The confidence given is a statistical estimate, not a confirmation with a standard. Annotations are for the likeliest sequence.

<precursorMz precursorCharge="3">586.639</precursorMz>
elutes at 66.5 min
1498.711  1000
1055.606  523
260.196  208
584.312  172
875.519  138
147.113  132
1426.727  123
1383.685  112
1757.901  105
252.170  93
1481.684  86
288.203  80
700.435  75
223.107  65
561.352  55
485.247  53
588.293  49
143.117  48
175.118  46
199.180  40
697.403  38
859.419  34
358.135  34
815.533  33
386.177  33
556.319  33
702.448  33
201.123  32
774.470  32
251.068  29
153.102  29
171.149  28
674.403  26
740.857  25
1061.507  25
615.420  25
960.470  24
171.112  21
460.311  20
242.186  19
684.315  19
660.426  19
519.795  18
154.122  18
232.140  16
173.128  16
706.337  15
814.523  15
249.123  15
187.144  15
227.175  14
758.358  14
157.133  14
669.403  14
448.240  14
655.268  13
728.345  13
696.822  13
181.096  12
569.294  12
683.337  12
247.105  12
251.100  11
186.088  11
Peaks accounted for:
147.113  y1
242.186  y2-H2O
249.123  internal TF
260.196  y2
386.177  b3
485.247  b4
556.319  a5
584.312  b5
669.403  a6
683.337  b12-H2O 2+
697.403  b6
740.857  b13-H2O 2+
758.358  y6
859.419  y7
960.470  y8
1061.507  y9
1383.685  b12
1481.684  b13-NH3
1498.711  b13
1757.901  prec
Peptide call: NRDVVLTTTFVDDIK and a sodium ion in place of a proton (+21.982 Da), position not fixed by the fragments
Assignment confidence: 90%
Protein: Complement component C9 (C9, P02748)
Residues: 310-324
Taxon: Homo sapiens
Precursor neutral mass: 1756.895 Da

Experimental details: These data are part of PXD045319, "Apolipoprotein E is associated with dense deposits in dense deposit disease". Source organism: Homo sapiens. Conditions of this sample: material: laser-microdissected glomeruli (FFPE kidney biopsy); clinical group: dense deposit disease. The enzyme used for digestion was trypsin.